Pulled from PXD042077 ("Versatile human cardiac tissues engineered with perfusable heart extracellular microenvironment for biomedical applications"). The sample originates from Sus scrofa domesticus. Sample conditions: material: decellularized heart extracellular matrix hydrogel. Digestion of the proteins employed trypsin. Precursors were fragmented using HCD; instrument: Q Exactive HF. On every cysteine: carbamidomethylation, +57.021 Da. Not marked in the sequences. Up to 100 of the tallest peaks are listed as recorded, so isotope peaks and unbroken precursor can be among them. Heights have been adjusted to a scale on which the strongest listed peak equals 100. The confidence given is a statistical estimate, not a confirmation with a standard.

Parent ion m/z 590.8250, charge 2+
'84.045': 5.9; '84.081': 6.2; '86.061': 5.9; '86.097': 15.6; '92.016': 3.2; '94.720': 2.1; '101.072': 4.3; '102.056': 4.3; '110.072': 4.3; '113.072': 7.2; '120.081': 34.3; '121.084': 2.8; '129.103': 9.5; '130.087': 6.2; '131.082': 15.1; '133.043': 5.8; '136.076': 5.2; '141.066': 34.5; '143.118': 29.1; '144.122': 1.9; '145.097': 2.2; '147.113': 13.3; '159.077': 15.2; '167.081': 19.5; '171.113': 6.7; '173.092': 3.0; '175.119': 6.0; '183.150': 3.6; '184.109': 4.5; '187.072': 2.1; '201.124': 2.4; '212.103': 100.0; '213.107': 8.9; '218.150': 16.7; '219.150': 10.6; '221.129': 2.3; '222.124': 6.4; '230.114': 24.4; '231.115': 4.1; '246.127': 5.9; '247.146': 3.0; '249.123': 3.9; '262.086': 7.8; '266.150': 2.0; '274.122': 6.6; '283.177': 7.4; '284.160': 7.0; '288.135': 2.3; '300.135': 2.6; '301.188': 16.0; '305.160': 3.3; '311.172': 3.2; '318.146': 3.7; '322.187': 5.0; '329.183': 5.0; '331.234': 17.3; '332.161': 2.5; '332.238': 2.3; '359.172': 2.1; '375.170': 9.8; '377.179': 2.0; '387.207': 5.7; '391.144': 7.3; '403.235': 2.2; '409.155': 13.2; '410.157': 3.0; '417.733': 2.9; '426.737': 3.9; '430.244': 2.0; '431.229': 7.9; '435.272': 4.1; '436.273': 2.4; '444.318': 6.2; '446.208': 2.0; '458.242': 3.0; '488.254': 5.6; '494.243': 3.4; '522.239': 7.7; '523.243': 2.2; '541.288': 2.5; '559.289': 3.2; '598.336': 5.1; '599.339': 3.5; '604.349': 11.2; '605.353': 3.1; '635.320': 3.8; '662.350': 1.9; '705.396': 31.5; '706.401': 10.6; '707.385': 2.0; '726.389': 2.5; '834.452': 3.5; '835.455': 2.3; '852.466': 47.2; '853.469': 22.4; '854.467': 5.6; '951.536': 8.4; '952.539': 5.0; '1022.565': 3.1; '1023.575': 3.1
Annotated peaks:
  147.113 y1
  218.150 y2
  331.234 y3
  444.318 y4
  604.349 y5
  705.396 y6
  852.466 y7
  426.737 y7 2+
  951.536 y8
  1022.565 y9
  159.077 b2
  230.114 b3
  329.183 b4
  129.103 y1-H2O
  130.087 y1-NH3
  201.124 y2-NH3
  834.452 y7-H2O
  417.733 y7-H2O 2+
  141.066 b2-H2O
  212.103 b3-H2O
  311.172 b4-H2O
  458.242 b5-H2O
  559.289 b6-H2O
  131.082 a2
  301.188 a4
  143.118 internal AV-CO
  145.097 internal TA-CO
  171.113 internal AV
  173.092 internal TA
  219.150 internal VF-CO
  221.129 internal FT-CO
  231.115 internal FT-H2O
  246.127 internal CI-CO
  247.146 internal VF
  249.123 internal FT
  262.086 internal TC
  274.122 internal CI
  375.170 internal TCI
  387.207 internal CIL
  391.144 internal FTC-H2O
  409.155 internal FTC
  488.254 internal TCIL
  522.239 internal FTCI
  84.081 imm K-NH3
  86.097 imm L/I
  120.081 imm F
  133.043 imm C(cam)
  121.084 imm F isotope
  144.122 internal AV-CO isotope
  213.107 b3-H2O isotope
  332.238 y3 isotope
  410.157 internal FTC isotope
  523.243 internal FTCI isotope
  605.353 y5 isotope
  706.401 y6 isotope
  835.455 y7-H2O isotope
  853.469 y7 isotope
  854.467 y7 2nd isotope
  952.539 y8 isotope
  1023.575 y9 isotope
Top candidate: GTAVFTCILAK (0.99)
Mods: only the fixed ones
Precursor mass error: +2.8 ppm
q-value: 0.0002
Observed mass: 1179.635 Da
Stretches of unproven order: G1-T2